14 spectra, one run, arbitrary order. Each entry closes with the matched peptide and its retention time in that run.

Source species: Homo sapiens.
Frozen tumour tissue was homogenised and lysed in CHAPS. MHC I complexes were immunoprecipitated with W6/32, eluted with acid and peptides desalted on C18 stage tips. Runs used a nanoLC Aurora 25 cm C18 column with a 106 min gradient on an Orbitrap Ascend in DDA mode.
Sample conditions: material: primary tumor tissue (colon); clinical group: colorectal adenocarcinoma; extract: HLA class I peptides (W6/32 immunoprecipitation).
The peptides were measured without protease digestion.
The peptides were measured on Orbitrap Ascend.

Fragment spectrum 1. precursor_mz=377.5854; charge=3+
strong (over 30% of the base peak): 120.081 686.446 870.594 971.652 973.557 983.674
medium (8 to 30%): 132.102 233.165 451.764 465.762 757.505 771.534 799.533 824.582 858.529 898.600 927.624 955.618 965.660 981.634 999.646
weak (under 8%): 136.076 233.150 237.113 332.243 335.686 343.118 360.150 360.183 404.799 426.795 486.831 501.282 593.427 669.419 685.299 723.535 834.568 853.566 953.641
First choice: FLLRRLVTL (almost certain)
Marked peaks:
- y1, 132.102
- y2, 233.150
- y6, 757.505
- y7, 870.594
- y8, 983.674
- b5, 686.446
- b6, 799.533
- b7, 898.600
- b8, 999.646
- y7-NH3, 853.566
- y7-H2O²⁺, 426.795
- y8-H2O, 965.660
- b5-NH3, 669.419
- b8-H2O, 981.634
- a2, 233.165
- a6, 771.534
- a8, 971.652
- Imm-F, 120.081
Elution time: 99.4 minutes

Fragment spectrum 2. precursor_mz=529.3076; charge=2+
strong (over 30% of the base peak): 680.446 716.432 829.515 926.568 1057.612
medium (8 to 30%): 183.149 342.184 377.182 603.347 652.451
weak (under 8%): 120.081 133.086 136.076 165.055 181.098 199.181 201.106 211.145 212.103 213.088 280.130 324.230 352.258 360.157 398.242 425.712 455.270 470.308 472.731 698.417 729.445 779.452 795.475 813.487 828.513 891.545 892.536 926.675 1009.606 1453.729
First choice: MPLLSRLDL (almost certain)
Marked peaks:
- y5, 603.347
- y6, 716.432
- y7, 829.515
- y8, 926.568
- b3, 342.184
- b4, 455.270
- y6-H2O, 698.417
- a2, 201.106
- precursor, 1057.612
- internal-PL-CO, 183.149
- internal-PL, 211.145
- internal-PLL, 324.230
- internal-LLSR, 470.308
- internal-PLLSRL, 680.446
Elution time: 107.8 minutes

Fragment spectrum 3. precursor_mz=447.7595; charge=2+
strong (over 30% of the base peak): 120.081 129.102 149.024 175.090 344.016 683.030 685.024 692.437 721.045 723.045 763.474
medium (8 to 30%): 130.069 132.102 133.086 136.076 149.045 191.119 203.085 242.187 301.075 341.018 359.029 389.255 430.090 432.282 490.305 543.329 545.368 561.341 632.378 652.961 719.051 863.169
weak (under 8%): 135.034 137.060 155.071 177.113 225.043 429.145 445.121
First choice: MAFLKTAL (almost certain)
Marked peaks:
- y1, 132.102
- y4, 432.282
- y5, 545.368
- y6, 692.437
- y7, 763.474
- b2, 203.085
- a2, 175.090
- internal-FLK, 389.255
- internal-FLKT, 490.305
- Imm-F, 120.081
Elution time: 84.8 minutes

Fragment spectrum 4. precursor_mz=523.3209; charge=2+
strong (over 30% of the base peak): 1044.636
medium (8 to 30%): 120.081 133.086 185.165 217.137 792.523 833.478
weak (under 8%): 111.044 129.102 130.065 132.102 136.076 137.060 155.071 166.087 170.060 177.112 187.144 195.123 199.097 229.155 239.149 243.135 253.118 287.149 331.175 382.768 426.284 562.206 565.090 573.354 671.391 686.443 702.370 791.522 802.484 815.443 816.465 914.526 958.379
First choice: VLM[+15.9949]IKALEL (almost certain)
Marked peaks:
- y1, 132.102
- y5, 573.354
- y6, 686.443
- y7, 833.478
- b8, 914.526
- y2-H2O, 243.135
- y7-NH3, 816.465
- a2, 185.165
Elution time: 98.6 minutes

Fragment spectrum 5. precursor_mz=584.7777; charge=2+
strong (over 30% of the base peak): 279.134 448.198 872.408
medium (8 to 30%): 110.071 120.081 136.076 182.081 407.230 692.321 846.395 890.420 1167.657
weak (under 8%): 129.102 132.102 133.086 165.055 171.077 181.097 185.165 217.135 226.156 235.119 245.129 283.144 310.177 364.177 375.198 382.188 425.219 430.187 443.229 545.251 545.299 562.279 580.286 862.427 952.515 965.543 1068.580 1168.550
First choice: FYHPFPTPY (almost certain)
Marked peaks:
- y1, 182.081
- y2, 279.134
- b3, 448.198
- b4, 545.251
- b5, 692.321
- b7, 890.420
- b3-H2O, 430.187
- b7-H2O, 872.408
- a2, 283.144
- a7, 862.427
- precursor, 1168.550
- internal-PF-CO, 217.135
- internal-HP, 235.119
- internal-PF, 245.129
- internal-HPF, 382.188
- internal-PFPT, 443.229
- Imm-H, 110.071
- Imm-F, 120.081
- Imm-Y, 136.076
Elution time: 86.4 minutes

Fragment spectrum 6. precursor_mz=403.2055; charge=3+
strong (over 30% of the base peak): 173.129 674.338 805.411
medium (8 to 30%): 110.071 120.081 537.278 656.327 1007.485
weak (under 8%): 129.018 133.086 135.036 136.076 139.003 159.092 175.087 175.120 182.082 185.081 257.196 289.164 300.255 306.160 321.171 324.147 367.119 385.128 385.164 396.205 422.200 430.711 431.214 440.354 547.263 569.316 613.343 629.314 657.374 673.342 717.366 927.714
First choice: SLFWHTFNR (almost certain)
Marked peaks:
- y1, 175.120
- y2, 289.164
- y4, 537.278
- y5, 674.338
- y6²⁺, 430.711
- y7, 1007.485
- y5-H2O, 656.327
- y6-NH3²⁺, 422.200
- a2, 173.129
- internal-WH, 324.147
- Imm-H, 110.071
- Imm-F, 120.081
- Imm-W, 159.092
Elution time: 84.1 minutes

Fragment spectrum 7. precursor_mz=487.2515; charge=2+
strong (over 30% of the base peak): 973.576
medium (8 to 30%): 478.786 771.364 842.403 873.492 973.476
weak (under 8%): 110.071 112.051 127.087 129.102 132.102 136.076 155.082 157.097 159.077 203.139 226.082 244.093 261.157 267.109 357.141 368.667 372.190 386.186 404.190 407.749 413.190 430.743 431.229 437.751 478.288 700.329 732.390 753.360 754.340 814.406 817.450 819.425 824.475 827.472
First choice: GPSDKSQAAL (almost certain)
Marked peaks:
- y1, 132.102
- y2, 203.139
- y7, 732.390
- y8, 819.425
- b2, 155.082
- b4, 357.141
- b7, 700.329
- b8, 771.364
- b8²⁺, 386.186
- b9, 842.403
- b8-H2O, 753.360
- b8-NH3, 754.340
- b9-NH3²⁺, 413.190
- a2, 127.087
- a9, 814.406
Elution time: 23.2 minutes

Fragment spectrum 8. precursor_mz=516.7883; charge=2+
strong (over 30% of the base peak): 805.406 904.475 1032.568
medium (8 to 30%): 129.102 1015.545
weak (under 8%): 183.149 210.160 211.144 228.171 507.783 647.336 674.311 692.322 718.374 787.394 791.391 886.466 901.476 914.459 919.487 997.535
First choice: KVSATREEL (almost certain)
Marked peaks:
- y5, 647.336
- y6, 718.374
- y7, 805.406
- y8, 904.475
- b2, 228.171
- b8, 901.476
- y7-H2O, 787.394
- y8-H2O, 886.466
- b2-H2O, 210.160
- b2-NH3, 211.144
- precursor-H2O²⁺, 507.783
- precursor, 1032.568
Elution time: 24.9 minutes

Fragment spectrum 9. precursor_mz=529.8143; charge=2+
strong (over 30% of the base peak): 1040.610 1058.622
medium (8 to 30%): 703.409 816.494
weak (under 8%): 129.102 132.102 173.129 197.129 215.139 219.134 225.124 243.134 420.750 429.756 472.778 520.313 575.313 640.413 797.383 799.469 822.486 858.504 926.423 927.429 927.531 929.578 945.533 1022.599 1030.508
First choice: ELIKRAESL (almost certain)
Marked peaks:
- y1, 132.102
- y2, 219.134
- y5, 575.313
- y6, 703.409
- y7, 816.494
- y8, 929.578
- b2, 243.134
- b5, 640.413
- b7²⁺, 420.750
- b8, 927.531
- y7-NH3, 799.469
- b2-H2O, 225.124
- b7-H2O, 822.486
- a2, 215.139
- precursor, 1058.622
Elution time: 47.6 minutes

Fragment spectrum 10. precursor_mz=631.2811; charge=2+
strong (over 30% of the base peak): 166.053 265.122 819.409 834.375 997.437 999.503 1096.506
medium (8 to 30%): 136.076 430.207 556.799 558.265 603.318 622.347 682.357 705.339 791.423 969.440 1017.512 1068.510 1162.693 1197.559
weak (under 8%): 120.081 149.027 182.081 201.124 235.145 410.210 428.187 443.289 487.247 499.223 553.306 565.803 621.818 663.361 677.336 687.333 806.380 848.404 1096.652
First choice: SRADQFEYVM[+15.9949] (almost certain)
Marked peaks:
- y1, 166.053
- y2, 265.122
- y3, 428.187
- b4, 430.207
- b5, 558.265
- b6, 705.339
- b7, 834.375
- b8, 997.437
- b8²⁺, 499.223
- b9, 1096.506
- y2-CH4SO, 201.124
- a6, 677.336
- a7, 806.380
- a8, 969.440
- a9, 1068.510
- Imm-F, 120.081
- Imm-Y, 136.076
Elution time: 53.5 minutes

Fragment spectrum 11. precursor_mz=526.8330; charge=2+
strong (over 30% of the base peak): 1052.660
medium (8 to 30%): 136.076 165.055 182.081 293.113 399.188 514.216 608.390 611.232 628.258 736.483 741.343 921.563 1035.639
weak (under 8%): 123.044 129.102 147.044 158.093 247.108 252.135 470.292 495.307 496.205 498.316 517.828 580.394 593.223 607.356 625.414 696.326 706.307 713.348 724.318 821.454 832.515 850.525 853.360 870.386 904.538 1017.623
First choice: RPQLLKNAL (almost certain)
Marked peaks:
- b4, 495.307
- b5, 608.390
- b6, 736.483
- b7, 850.525
- b8, 921.563
- b7-H2O, 832.515
- b8-NH3, 904.538
- a5, 580.394
- precursor-H2O²⁺, 517.828
- precursor, 1052.660
Likely interfering peptide: PTAEDNLEY (2+, m/z 526.23): y1 182.081, b4 399.188, b5 514.216, b6 628.258, b7 741.343, y7 853.360, b8 870.386
Elution time: 54.3 minutes

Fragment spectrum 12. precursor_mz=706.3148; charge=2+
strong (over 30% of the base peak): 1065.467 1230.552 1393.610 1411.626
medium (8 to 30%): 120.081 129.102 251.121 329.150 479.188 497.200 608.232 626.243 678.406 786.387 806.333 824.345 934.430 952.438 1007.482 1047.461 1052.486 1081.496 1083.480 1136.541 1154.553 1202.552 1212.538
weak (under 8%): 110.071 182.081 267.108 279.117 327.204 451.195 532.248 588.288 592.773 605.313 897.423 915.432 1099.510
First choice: ETEHEPTKMFY (almost certain)
Marked peaks:
- y1, 182.081
- y2, 329.150
- y4, 588.288
- y6, 786.387
- y7, 915.432
- y8, 1052.486
- b4, 497.200
- b5, 626.243
- b7, 824.345
- b8, 952.438
- b9, 1083.480
- b10, 1230.552
- y7-H2O, 897.423
- b4-H2O, 479.188
- b5-H2O, 608.232
- b7-H2O, 806.333
- b8-H2O, 934.430
- b9-H2O, 1065.467
- b10-H2O, 1212.538
- a10, 1202.552
- precursor, 1411.626
- internal-MF-CO, 251.121
- internal-EH, 267.108
- internal-MF, 279.117
- internal-PTK, 327.204
- internal-PTKMF, 605.313
- Imm-H, 110.071
- Imm-F, 120.081
Elution time: 53.9 minutes

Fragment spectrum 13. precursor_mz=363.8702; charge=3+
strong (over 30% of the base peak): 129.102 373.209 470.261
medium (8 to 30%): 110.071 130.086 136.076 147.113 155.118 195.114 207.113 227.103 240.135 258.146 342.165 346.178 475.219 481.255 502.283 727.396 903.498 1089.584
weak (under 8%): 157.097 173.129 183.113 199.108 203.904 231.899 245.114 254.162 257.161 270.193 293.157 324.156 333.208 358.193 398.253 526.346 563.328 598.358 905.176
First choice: KAYEKPPEK (almost certain)
Marked peaks:
- y1, 147.113
- y3, 373.209
- y4, 470.261
- y5, 598.358
- y6, 727.396
- y8²⁺, 481.255
- y1-H2O, 129.102
- y1-NH3, 130.086
- y2-H2O, 258.146
- b2-NH3, 183.113
- b3-NH3, 346.178
- b4-NH3, 475.219
- precursor-NH3³⁺, 358.193
- internal-PP, 195.114
- internal-PE-CO, 199.108
- internal-PE, 227.103
- internal-PPE, 324.156
- Imm-Y, 136.076
Elution time: 10.2 minutes

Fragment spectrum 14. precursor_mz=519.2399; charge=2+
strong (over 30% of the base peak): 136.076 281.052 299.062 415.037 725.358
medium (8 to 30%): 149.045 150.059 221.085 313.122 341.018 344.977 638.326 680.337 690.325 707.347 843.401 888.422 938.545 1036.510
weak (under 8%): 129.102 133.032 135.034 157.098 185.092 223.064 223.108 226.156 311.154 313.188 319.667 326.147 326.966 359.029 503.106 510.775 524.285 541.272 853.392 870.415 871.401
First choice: SPKPNNSYM (almost certain)
Marked peaks:
- y1, 150.059
- y2, 313.122
- y7, 853.392
- b2, 185.092
- b3, 313.188
- b5, 524.285
- b6, 638.326
- b6²⁺, 319.667
- b7, 725.358
- b8, 888.422
- b6-NH3²⁺, 311.154
- b7-H2O, 707.347
- b8-H2O, 870.415
- b8-NH3, 871.401
- a2, 157.098
- internal-PNN, 326.147
- Imm-Y, 136.076
Elution time: 29.9 minutes